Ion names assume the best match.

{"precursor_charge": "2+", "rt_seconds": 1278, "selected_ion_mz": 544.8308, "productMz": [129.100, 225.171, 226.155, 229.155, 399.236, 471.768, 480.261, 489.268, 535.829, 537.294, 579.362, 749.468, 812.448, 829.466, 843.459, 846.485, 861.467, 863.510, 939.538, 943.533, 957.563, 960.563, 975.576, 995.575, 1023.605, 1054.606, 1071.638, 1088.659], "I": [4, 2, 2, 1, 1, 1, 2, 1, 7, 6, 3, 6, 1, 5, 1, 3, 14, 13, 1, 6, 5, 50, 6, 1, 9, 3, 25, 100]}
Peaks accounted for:
579.362: y4
749.468: y6 +GI
863.510: y7 +N
960.563: y8 +P
226.155: b2 +KP
829.466: b7
957.563: b8 +K
846.485: y7-NH3
943.533: y8-NH3
812.448: b7-NH3
535.829: parent-H2O^2
1088.659: parent
Candidate peptides: {"KPNGIYRKL": "99%"}
Molecular formula: C50H85N15O12; Precursor error: -2.9 ppm; Matched intensity: 72%; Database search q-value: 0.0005; Protein: ATP-binding cassette sub-family B member 10, mitochondrial (ABCB10, Q9NRK6); Location: 721-729; Organism: Homo sapiens; Neutral mass: 1087.647 Da; Residues the ladder does not order: G4-I5, Y6-R7

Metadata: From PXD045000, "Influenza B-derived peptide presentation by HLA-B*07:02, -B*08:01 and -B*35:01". The sample under study is from Homo sapiens. The sample: strain: C1R.B*07:02; material: B-lymphoblastoid cells; genotype: transfected with HLA-B*07:02; treatment: uninfected; extract: HLA class I peptides immunopurified with W6/32 antibody; fraction: pool 2. Digestion protocol: none (no protease). What were the spectra measured on? Q Exactive.